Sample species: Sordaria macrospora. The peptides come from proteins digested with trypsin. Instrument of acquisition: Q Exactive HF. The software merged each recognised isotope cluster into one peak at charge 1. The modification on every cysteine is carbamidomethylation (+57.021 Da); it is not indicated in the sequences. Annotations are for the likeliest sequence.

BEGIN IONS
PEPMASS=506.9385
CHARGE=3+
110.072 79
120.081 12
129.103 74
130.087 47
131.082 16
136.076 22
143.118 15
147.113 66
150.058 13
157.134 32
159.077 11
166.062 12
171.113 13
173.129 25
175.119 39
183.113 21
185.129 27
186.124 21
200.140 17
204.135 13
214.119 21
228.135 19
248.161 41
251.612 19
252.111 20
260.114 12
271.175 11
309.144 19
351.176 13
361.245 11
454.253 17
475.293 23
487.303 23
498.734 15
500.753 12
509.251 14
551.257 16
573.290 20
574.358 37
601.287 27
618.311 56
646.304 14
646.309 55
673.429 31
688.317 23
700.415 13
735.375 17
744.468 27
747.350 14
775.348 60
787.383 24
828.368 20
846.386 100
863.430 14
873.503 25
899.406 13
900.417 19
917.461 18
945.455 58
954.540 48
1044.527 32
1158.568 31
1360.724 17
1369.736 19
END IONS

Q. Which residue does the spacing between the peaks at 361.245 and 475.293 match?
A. Peak-to-peak difference 114.048; matches asparagine (N), residue mass 114.043.

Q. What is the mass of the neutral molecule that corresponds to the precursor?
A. Subtract 1.00728 from the m/z and multiply the result by 3: 1517.794 Da.

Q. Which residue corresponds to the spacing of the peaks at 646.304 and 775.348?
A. The residue mass of glutamate (E) is 129.043, which matches the gap of 129.044.

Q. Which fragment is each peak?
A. imm(H) = 110.072, y1-18 = 129.103, y1-17 = 130.087, a2 = 131.082, internal-AV-28 = 143.118, y1 = 147.113, b2 = 159.077, internal-AV = 171.113, internal-NV-28 = 186.124, internal-NL-28 = 200.140, internal-NV = 214.119, internal-NL = 228.135, y2 = 248.161, internal-HN = 252.111, internal-HNV = 351.176, y3 = 361.245, y12(3+) = 454.253, y4 = 475.293, b5 = 509.251, y5 = 574.358, a6 = 618.311, b6 = 646.304, y6 = 673.429, y7 = 744.468, a7 = 747.350, b7 = 775.348, b8-18 = 828.368, b8 = 846.386, y8 = 873.503, a9 = 917.461, b9 = 945.455, b10 = 1044.527, b11 = 1158.568, y12 = 1360.724

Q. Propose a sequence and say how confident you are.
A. GTHNVHEAVVNLTK (confidence 0.99)